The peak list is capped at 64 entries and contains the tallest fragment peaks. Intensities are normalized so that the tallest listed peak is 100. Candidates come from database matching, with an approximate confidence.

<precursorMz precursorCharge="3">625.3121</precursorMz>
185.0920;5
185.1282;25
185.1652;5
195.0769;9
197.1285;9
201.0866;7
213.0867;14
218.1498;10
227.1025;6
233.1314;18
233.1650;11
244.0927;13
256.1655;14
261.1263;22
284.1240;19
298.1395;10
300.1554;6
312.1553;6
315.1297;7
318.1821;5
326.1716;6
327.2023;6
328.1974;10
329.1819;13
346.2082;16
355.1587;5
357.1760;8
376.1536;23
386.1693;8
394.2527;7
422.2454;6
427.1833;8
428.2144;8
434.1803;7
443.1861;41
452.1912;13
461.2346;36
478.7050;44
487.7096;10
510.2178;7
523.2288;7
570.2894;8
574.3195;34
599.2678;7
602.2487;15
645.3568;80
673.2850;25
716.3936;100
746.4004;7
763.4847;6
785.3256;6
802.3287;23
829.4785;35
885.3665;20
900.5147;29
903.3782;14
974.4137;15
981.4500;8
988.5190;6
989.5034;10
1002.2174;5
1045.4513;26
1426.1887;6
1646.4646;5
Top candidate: M[Oxidation]LDPEAETAAIAAIDQAK (0.99)
Modified residues: oxidation on M1; Monoisotopic mass: 1872.9139 Da; Explained intensity: 74%; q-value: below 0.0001; Protein: Chorismate synthase (aroC, Q8KCI9); Residues: 197-214; Protein's organism: Chlorobaculum tepidum; Precursor neutral mass: 1872.914 Da
Annotated peaks:
185.0920;5 (internal DP-CO)
185.1282;25 (internal AI)
185.1652;5 (unassigned)
195.0769;9 (unassigned)
197.1285;9 (b(2)-CH4SO)
201.0866;7 (internal EA)
213.0867;14 (internal DP)
218.1498;10 (y(2))
227.1025;6 (internal PE)
233.1314;18 (a(2))
233.1650;11 (unassigned)
244.0927;13 (internal DQ)
256.1655;14 (internal AAI)
261.1263;22 (b(2))
284.1240;19 (unassigned)
298.1395;10 (internal PEA)
300.1554;6 (internal AID)
312.1553;6 (b(3)-CH4SO)
315.1297;7 (internal DQA)
318.1821;5 (unassigned)
326.1716;6 (internal LDP)
327.2023;6 (internal AAIA)
328.1974;10 (y(3)-H2O)
329.1819;13 (y(3)-NH3)
346.2082;16 (y(3))
355.1587;5 (unassigned)
357.1760;8 (internal IDQ)
376.1536;23 (b(3))
386.1693;8 (unassigned)
394.2527;7 (unassigned)
422.2454;6 (unassigned)
427.1833;8 (internal PEAE)
428.2144;8 (internal AIDQ)
434.1803;7 (unassigned)
443.1861;41 (unassigned)
452.1912;13 (unassigned)
461.2346;36 (y(4))
478.7050;44 (unassigned)
487.7096;10 (unassigned)
510.2178;7 (unassigned)
523.2288;7 (unassigned)
570.2894;8 (unassigned)
574.3195;34 (y(5))
599.2678;7 (internal PEAETA)
602.2487;15 (b(5))
645.3568;80 (y(6))
673.2850;25 (b(6))
716.3936;100 (y(7))
746.4004;7 (unassigned)
763.4847;6 (unassigned)
785.3256;6 (unassigned)
802.3287;23 (b(7))
829.4785;35 (y(8))
885.3665;20 (b(8)-H2O)
900.5147;29 (y(9))
903.3782;14 (b(8))
974.4137;15 (b(9))
981.4500;8 (b(10)-CH4SO)
988.5190;6 (unassigned)
989.5034;10 (unassigned)
1002.2174;5 (unassigned)
1045.4513;26 (b(10))
1426.1887;6 (unassigned)
1646.4646;5 (unassigned)

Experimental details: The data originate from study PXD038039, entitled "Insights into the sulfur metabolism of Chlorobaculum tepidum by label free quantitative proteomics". The sample comes from Chlorobaculum tepidum TLS. Sample details: material: whole cell lysate; time: 40 hours post incubation. Proteins were digested with trypsin. Method used for fragmentation: HCD.